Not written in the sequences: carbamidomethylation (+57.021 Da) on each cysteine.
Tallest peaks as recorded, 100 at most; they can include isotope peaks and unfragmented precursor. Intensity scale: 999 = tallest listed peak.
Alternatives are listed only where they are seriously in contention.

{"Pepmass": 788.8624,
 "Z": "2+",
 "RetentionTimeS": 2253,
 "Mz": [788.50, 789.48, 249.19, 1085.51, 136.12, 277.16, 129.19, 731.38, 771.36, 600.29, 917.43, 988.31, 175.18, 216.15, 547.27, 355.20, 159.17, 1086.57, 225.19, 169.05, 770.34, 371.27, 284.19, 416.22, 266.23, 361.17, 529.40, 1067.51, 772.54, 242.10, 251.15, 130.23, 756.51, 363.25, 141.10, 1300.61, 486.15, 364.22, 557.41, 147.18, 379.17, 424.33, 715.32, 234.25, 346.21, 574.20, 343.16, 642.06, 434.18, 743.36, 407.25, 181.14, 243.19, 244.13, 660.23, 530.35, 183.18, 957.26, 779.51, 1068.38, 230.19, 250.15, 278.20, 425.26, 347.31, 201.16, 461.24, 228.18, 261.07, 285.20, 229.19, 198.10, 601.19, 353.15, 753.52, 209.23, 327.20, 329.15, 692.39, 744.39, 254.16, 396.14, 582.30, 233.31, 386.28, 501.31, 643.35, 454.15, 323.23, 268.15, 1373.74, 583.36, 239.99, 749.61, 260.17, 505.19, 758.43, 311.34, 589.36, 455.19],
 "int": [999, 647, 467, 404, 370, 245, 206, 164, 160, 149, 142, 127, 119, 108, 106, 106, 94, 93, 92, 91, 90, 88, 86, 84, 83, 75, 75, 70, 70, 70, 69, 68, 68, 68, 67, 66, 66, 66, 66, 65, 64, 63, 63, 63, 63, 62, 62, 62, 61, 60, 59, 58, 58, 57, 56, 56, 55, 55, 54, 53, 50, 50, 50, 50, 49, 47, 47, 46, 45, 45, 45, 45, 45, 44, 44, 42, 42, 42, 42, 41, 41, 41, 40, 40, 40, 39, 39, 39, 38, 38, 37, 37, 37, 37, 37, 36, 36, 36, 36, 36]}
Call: IYSQPAWMNDSHK - 0.99
PTMs: none; Mass error: -2.4 ppm; Cleavages seen: 11 of 12; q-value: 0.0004; Measured neutral mass: 1575.710 Da; Cleavage: one end was not made by the enzyme
Fragment matches: 129.19 y1-H2O, 136.12 Imm-Y, 147.18 y1, 159.17 Imm-W, 249.19 a2, 260.17 b2-NH3, 266.23 y2-H2O, 277.16 b2, 284.19 y2, 346.21 b3-H2O, 364.22 b3, 371.27 y3, 486.15 y4, 582.30 y5-H2O, 589.36 b5, 600.29 y5, 601.19 y5 iso1, 643.35 b6-NH3, 731.38 y6, 917.43 y7, 988.31 y8, 1067.51 y9-H2O, 1085.51 y9, 1086.57 y9 iso1, 1300.61 y11

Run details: Sample origin: Homo sapiens. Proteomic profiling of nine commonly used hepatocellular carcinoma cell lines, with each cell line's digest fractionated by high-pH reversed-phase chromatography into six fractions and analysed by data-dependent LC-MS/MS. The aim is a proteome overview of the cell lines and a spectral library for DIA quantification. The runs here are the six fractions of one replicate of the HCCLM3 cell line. Sample details: run type: fraction series; strain: HCCLM3; material: cultured cells; health: hepatocellular carcinoma; medium: DMEM with 10% fetal bovine serum; extract: whole-cell lysate tryptic peptides, high-pH reversed-phase fractionated; fraction: 4. Enzymatic digestion was performed using trypsin. The instrument was Q Exactive HF, and the fragmentation method was HCD. Low-resolution MS/MS; allow 0.5 m/z on fragment masses.